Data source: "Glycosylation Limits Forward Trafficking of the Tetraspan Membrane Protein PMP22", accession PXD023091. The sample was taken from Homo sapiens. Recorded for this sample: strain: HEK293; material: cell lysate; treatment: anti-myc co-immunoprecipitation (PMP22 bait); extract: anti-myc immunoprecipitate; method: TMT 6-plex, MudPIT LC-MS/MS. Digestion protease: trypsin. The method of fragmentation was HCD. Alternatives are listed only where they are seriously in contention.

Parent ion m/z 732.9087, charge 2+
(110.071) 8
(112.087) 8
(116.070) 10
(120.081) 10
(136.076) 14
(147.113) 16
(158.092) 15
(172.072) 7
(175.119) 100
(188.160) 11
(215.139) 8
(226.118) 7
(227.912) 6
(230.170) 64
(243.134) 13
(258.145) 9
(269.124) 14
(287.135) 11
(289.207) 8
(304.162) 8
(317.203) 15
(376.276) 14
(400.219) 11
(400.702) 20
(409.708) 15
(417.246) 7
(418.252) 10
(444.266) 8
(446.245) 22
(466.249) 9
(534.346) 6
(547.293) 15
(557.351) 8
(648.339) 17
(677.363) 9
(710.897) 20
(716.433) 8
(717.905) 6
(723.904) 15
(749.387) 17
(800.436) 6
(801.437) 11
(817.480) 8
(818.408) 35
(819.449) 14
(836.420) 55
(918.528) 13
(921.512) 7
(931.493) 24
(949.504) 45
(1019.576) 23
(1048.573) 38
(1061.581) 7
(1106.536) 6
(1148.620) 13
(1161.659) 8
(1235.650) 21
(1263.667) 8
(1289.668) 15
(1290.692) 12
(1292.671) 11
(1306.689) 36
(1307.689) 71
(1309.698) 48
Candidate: [TMT6plex]-SETTTSLVLER
Confidence: 99%
Intensity explained: 58%
Backbone bonds with an ion: 10 of 10
Protein: Single-stranded DNA-binding protein, mitochondrial (SSBP1, Q04837)
Species: Homo sapiens
Order not shown by the fragments: none
Fragment annotation:
- 112.087: immonium R-NH3
- 158.092: y1-NH3
- 175.119: y1
- 215.139: internal-LE-CO
- 230.170: intact tag
- 243.134: internal-LE
- 287.135: y2-NH3
- 289.207: a1
- 304.162: y2
- 317.203: b1
- 400.219: y3-NH3
- 417.246: y3
- 418.252: a2
- 446.245: b2
- 547.293: b3
- 648.339: b4
- 716.433: y6
- 723.904: prec-H2O^2+
- 749.387: b5
- 817.480: y7
- 818.408: b6-H2O
- 836.420: b6
- 918.528: y8
- 921.512: a7
- 931.493: b7-H2O
- 949.504: b7
- 1019.576: y9
- 1048.573: b8
- 1148.620: y10
- 1161.659: b9
- 1290.692: b10